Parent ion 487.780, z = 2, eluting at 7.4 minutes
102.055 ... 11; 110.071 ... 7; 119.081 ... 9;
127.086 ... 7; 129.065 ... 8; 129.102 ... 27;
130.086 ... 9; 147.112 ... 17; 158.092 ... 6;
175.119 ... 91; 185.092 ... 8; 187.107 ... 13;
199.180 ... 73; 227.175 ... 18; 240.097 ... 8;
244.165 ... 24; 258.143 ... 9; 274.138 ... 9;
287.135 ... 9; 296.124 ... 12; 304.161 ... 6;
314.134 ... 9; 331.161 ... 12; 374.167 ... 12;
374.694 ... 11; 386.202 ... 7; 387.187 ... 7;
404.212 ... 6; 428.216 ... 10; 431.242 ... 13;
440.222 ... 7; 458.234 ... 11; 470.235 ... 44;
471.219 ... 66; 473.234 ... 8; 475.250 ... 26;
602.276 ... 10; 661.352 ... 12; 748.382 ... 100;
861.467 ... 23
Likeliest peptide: LLSK[Carboxymethyl]AQEK
How sure: more likely than not
Measured neutral mass: 973.545 Da
Peak identities: 102.06 -> immonium E; 129.10 -> y1-18; 130.09 -> y1-17; 147.11 -> y1; 199.18 -> a2; 227.18 -> b2; 258.14 -> y2-18; 274.14 -> SK[Carboxymethyl] internal; 374.69 -> y6^2; 386.20 -> y3-18; 387.19 -> y3-17; 404.21 -> y3; 473.23 -> SK[Carboxymethyl]AQ internal; 475.25 -> y4; 661.35 -> y5; 748.38 -> y6; 861.47 -> y7

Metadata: Digestion enzyme: trypsin. Measurements were performed with Orbitrap Exploris 480 as the instrument.